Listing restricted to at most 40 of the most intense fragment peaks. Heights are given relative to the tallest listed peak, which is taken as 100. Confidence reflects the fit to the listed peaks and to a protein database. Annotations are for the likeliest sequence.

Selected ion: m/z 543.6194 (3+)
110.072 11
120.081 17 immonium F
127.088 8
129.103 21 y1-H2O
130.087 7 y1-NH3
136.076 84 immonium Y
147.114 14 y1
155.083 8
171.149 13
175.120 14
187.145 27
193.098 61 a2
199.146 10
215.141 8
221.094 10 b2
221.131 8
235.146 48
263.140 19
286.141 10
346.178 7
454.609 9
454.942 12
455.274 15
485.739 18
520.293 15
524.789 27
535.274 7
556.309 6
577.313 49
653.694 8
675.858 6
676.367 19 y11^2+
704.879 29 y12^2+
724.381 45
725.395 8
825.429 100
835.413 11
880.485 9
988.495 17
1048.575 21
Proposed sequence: GYGPEQGYKFLIEK - weak, 60%; or anything else - weak, 40%
Likely also present: VYTFGPTFR/2 at m/z 544.29, with 175.12 is y1, 263.14 is b2, 577.31 is y5, 724.38 is y6, 825.43 is y7, 988.50 is y8

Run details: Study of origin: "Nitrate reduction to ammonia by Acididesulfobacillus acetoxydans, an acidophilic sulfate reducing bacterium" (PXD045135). This sample is of Acididesulfobacillus acetoxydans origin. Sample details: strain: DSM 29876; material: cells; medium: anoxic basal medium with glycerol and yeast extract; time: mid-exponential phase; treatment: nitrate as electron acceptor (20 mM nitrate). enzyme=trypsin. Spectra from Orbitrap Exploris 480, fragmentation method HCD.